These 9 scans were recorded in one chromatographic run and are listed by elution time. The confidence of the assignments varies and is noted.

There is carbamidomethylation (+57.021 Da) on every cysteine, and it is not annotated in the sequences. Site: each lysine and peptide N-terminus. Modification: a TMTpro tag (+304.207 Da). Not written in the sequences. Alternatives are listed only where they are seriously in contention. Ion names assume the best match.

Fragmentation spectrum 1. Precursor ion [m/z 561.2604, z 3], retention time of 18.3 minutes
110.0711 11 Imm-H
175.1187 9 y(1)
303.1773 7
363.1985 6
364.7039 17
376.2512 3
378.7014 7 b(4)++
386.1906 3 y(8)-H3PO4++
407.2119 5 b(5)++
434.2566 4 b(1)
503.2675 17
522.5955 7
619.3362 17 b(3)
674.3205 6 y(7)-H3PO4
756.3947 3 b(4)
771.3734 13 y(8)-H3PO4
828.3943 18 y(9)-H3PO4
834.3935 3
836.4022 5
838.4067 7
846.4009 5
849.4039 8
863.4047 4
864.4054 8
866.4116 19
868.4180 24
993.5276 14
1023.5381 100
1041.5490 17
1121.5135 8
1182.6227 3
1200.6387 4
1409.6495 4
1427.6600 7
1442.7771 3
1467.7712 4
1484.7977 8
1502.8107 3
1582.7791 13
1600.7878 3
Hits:
- EQGHGPGSS(ph)SQAR [very low]
- EQGHGPGSSS(ph)QAR [very low]
- EQGHGPGS(ph)SSQAR [very low]

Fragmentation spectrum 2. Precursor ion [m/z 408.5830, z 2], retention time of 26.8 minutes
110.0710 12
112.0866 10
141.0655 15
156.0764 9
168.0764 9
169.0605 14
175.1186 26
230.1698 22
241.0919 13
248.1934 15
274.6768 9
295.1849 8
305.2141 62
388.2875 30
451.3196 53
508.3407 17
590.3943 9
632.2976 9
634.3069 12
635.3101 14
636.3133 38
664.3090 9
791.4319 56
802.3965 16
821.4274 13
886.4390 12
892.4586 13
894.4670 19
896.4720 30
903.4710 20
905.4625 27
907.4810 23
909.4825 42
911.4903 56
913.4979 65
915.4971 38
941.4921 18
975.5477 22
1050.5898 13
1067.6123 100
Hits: unidentified

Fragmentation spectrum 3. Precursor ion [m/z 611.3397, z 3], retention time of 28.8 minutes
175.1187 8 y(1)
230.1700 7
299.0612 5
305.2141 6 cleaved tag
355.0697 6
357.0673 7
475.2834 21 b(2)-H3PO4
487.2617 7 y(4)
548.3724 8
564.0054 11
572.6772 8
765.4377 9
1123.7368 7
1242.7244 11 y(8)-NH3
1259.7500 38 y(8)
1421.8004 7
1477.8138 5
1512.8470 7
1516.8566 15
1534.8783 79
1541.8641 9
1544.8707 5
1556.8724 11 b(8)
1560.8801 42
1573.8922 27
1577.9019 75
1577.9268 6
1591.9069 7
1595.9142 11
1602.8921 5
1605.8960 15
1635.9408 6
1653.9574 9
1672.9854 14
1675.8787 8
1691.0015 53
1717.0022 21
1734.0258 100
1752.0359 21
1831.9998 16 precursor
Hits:
- TS(ph)PSKRPNTR [medium]
- T(ph)SPSKRPNTR [very low]

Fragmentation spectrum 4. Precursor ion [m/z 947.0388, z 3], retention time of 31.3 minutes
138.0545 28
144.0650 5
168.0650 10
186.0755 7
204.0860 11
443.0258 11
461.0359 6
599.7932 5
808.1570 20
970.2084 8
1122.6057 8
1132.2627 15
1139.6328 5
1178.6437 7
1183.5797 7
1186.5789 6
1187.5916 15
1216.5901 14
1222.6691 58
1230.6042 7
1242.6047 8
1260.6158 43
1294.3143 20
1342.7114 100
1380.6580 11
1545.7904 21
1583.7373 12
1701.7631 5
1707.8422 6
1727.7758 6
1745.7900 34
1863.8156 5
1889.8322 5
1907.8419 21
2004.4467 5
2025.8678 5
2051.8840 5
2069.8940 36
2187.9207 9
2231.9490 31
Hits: no confident match

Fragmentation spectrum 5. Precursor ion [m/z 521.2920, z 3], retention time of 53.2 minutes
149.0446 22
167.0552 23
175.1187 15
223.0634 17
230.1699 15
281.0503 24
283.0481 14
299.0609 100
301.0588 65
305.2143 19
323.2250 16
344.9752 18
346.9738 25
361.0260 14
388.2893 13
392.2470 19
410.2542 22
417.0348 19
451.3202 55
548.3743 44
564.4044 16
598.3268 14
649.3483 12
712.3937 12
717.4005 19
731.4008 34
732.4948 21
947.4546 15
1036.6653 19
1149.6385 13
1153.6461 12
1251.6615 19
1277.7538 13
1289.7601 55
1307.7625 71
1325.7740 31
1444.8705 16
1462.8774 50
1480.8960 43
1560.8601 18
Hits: unidentified

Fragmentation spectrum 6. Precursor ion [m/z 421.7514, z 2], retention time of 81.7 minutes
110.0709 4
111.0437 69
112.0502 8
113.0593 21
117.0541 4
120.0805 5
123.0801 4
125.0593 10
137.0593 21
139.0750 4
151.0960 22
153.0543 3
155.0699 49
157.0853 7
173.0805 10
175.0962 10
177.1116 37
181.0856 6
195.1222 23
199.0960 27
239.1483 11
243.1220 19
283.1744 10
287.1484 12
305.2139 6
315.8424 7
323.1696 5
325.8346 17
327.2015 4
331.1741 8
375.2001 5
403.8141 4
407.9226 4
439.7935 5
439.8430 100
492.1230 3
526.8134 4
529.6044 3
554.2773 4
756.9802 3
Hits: no confident match

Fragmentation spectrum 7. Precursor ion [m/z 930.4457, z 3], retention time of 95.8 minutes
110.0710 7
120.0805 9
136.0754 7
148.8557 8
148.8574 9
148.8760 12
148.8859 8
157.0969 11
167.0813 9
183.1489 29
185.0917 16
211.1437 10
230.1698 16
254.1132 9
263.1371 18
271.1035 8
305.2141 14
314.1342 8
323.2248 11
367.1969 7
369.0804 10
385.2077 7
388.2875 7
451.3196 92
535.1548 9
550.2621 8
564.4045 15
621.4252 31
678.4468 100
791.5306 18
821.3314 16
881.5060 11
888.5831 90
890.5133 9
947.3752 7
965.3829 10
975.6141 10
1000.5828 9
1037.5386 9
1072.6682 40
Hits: none found

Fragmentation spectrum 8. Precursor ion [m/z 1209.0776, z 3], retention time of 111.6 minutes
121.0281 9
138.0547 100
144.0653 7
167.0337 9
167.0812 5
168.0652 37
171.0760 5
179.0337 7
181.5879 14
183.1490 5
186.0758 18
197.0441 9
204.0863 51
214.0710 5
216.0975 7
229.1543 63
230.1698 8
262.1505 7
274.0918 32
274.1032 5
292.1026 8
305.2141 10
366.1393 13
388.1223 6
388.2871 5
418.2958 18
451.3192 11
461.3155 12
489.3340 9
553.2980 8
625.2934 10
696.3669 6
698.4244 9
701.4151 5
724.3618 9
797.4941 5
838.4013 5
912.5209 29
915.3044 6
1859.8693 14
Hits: none found

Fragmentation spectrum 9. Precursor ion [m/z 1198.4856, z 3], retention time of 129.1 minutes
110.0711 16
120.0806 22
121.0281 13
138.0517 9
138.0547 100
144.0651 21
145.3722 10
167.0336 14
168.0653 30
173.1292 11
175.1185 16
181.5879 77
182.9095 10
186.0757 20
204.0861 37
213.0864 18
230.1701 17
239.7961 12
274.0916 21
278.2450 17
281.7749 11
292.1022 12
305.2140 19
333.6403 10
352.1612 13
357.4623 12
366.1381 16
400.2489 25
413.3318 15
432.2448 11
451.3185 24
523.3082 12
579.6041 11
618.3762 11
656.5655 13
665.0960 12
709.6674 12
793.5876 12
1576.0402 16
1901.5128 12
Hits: no confident match

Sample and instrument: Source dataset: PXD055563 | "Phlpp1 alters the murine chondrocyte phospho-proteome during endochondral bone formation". Sample origin: Mus musculus. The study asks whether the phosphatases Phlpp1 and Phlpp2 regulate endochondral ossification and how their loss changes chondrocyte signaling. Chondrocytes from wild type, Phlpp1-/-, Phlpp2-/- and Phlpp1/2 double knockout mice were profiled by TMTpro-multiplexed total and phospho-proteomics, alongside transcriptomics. Conditions of this sample: material: chondrocytes; extract: phosphopeptide enriched (Fe-NTA); fraction: 04. Enzymatic digestion was performed using trypsin. Instrument of acquisition: Orbitrap Fusion Lumos.